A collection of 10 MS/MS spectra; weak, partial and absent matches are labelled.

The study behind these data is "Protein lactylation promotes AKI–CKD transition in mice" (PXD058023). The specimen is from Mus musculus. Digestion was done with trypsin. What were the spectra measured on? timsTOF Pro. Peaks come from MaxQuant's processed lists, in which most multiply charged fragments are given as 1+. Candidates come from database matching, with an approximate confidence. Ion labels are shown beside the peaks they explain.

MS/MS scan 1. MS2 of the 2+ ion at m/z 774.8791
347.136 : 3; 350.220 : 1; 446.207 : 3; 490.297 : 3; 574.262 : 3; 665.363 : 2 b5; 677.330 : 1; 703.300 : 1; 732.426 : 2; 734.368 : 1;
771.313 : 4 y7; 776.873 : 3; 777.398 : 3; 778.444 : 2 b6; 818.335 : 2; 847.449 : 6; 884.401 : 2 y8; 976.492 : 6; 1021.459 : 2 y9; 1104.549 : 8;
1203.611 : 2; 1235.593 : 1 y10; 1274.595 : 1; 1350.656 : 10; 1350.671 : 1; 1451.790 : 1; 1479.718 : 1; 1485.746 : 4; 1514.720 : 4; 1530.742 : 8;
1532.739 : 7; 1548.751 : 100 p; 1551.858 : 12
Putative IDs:
  EAIK[+86.0368]HIGYDDSSK, weak, 40%
  something else, weak, 60%

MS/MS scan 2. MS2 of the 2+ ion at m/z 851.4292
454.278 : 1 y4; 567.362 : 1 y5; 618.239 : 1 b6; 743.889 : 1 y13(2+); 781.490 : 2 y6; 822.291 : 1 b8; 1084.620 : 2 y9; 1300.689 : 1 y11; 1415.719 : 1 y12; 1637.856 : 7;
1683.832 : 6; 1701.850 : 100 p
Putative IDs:
  TNADTDGM[+15.9949]VK[+86.0368]ILGHK, weak, 40%
  something else, weak, 60%

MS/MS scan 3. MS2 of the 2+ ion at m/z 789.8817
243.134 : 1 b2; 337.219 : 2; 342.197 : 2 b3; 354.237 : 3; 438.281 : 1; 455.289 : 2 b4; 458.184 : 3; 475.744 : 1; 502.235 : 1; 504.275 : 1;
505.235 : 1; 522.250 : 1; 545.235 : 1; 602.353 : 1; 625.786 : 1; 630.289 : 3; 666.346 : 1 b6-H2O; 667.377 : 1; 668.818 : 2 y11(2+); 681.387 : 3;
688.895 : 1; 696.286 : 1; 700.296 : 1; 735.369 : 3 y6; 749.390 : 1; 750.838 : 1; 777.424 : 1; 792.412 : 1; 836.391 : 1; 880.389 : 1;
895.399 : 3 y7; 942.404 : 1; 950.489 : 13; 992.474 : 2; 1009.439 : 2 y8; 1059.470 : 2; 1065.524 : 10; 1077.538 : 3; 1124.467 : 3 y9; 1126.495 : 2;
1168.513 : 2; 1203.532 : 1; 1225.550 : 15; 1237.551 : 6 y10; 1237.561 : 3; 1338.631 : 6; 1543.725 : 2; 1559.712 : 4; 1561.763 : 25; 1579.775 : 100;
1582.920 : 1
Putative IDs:
  ELVLDNC[+57.0215]K[+86.0368]AMDGK, very weak, 20%
  ELVLDNC[+57.0215]KAMDGK[+86.0368], very weak, 15%
  something else, moderate, 65%

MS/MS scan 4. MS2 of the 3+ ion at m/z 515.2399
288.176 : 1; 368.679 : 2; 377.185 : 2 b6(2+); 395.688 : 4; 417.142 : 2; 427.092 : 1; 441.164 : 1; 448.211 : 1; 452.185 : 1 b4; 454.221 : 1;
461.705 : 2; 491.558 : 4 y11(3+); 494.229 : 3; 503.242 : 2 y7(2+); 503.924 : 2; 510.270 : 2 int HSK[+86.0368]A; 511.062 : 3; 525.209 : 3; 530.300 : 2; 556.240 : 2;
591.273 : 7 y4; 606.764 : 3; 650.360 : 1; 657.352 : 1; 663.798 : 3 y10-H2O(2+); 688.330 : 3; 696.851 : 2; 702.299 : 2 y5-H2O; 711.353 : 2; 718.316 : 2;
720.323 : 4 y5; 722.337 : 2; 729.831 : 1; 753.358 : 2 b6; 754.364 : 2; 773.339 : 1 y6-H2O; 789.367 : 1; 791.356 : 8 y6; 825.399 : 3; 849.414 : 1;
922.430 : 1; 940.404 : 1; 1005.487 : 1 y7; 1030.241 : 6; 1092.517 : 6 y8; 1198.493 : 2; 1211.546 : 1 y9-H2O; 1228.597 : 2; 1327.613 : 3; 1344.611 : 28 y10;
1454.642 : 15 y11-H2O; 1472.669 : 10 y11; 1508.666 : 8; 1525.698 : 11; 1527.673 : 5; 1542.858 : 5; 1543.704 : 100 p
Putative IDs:
  AQDHSK[+86.0368]AEEEWK, strong, 90%
Precursor error: +1.8 ppm

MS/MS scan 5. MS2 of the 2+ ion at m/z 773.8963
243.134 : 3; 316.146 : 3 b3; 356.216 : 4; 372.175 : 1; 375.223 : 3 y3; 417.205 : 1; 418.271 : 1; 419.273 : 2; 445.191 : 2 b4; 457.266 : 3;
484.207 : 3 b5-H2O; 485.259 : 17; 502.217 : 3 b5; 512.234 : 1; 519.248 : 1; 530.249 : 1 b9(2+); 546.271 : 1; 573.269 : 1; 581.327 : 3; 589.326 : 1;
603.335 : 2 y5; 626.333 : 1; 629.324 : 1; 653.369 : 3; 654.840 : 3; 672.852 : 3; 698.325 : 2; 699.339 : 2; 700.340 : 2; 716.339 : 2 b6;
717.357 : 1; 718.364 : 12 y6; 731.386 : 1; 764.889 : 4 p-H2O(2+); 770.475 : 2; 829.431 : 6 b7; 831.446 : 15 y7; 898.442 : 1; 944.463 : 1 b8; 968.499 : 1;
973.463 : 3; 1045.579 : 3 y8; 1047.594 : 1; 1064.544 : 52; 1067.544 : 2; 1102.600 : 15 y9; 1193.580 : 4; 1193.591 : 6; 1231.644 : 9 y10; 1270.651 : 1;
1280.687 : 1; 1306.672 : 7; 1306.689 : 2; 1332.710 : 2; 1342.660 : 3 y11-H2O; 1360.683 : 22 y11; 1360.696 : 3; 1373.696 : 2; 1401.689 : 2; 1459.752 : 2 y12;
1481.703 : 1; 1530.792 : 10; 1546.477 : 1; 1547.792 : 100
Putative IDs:
  SVEEGK[+86.0368]IDDILDK, strong, 90%
Precursor error: +0.4 ppm

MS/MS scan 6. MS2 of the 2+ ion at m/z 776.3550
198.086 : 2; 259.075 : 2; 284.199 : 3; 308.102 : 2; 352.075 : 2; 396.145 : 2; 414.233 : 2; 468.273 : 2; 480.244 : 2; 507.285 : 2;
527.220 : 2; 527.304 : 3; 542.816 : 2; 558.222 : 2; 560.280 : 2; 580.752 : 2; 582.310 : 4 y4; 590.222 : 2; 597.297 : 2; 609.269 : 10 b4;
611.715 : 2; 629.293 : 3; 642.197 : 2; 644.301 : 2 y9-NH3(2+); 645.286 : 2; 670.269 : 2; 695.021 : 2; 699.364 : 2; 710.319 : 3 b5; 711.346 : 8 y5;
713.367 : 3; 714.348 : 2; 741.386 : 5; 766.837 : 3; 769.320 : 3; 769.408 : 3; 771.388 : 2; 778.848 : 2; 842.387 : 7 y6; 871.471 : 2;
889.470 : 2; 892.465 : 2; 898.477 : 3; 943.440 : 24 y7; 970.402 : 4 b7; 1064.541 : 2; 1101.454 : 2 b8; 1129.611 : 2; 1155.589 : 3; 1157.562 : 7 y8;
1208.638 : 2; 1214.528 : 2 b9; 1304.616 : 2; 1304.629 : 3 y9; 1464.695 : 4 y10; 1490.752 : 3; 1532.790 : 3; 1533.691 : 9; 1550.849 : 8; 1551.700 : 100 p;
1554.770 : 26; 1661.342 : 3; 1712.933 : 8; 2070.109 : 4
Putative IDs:
  SC[+57.0215]FK[+86.0368]TMEMIYR, strong, 90%
Precursor error: +1.5 ppm

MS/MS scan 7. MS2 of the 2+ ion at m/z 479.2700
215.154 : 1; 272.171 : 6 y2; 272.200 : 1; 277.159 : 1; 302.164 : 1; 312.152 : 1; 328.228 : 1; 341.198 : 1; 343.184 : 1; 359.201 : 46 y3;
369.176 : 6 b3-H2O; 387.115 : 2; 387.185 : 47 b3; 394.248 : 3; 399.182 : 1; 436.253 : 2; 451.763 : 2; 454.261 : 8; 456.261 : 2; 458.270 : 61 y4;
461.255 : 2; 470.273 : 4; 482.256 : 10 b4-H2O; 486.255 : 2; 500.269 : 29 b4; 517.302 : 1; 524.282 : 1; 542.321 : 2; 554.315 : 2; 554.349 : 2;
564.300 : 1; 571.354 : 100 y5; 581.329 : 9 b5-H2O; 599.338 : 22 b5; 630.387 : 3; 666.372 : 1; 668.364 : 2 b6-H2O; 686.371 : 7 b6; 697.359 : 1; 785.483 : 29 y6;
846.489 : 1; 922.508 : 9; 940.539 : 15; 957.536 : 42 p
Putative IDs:
  GDK[+86.0368]LVSPR, strong, 90%
Precursor error: -3.8 ppm

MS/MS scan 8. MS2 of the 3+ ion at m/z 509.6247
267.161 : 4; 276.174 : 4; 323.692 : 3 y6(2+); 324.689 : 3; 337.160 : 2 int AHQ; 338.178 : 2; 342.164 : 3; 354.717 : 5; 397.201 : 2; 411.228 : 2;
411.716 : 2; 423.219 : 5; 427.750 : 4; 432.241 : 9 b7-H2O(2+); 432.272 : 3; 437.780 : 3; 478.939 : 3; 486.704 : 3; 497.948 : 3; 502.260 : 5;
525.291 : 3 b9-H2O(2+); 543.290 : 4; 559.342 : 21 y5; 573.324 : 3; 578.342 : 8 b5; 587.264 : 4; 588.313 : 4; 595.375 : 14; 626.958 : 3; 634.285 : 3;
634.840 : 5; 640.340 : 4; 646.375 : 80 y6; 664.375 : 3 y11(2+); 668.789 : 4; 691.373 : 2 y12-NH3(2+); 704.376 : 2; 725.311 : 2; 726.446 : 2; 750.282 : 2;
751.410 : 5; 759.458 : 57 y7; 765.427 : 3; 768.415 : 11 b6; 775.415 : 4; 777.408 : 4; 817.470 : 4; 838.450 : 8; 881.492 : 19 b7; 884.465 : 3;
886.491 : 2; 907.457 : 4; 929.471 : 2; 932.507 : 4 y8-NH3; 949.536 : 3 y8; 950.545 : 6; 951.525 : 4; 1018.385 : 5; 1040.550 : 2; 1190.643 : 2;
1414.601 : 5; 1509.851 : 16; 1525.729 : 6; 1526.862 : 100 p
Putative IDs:
  KAHQLW[+3.9949]LSVEALK, weak, 40%
  something else, weak, 60%

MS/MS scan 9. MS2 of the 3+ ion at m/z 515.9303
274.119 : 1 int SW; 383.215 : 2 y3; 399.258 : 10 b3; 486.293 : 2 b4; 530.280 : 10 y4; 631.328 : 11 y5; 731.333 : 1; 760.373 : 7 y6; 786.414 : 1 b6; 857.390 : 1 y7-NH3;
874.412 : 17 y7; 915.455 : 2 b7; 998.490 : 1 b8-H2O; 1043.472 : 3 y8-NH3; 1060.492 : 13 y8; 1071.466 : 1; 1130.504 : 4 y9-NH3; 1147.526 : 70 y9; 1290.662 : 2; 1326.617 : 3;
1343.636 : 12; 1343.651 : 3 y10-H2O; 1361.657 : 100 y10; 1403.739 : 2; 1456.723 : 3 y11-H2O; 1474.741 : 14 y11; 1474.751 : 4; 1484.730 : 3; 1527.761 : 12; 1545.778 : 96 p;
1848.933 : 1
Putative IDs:
  ALK[+86.0368]SWNETFHAR, strong, 90%
Precursor error: -2.9 ppm; Specificity: one end was not made by the enzyme

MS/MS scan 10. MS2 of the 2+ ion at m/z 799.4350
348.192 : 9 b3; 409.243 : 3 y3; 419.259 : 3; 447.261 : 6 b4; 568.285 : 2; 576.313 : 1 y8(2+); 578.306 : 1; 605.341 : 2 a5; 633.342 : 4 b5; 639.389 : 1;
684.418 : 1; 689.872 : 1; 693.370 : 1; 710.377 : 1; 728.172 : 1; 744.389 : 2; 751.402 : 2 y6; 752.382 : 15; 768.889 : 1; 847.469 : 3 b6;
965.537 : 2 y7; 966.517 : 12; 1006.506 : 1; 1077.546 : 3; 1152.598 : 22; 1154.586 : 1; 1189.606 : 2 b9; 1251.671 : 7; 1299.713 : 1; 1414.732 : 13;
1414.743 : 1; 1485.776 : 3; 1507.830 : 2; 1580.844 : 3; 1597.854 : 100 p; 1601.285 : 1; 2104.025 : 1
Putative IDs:
  LAYVWK[+86.0368]NDIYVK, weak, 40%
  something else, weak, 60%